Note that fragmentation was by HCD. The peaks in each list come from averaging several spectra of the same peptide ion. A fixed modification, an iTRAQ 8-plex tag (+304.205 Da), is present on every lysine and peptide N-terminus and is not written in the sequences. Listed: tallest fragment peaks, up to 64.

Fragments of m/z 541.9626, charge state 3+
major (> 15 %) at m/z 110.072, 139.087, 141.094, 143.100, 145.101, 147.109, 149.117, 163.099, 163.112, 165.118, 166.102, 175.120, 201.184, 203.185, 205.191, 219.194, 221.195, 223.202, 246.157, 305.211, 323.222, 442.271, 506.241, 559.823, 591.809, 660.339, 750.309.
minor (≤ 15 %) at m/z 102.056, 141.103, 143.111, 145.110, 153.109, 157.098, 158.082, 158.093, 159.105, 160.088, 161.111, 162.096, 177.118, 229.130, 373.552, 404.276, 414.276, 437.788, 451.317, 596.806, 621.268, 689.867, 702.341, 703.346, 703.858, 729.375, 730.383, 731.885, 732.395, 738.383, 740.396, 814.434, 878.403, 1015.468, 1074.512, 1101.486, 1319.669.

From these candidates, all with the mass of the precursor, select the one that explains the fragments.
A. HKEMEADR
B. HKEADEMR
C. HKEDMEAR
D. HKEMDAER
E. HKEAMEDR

C, which is HKEDMEAR.

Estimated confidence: near certain
Fragment annotation: 175.120 (y1), 246.157 (y2), 506.241 (y4), 621.268 (y5), 750.309 (y6), 591.809 (y7(2+)), 442.271 (b1), 437.788 (b2(2+)), 559.823 (b4(2+)), 689.867 (b6(2+)), 158.093 (y1-17), 229.130 (y2-17), 414.276 (a1), 102.056 (imm E), 110.072 (imm H), 305.211 (whole tag)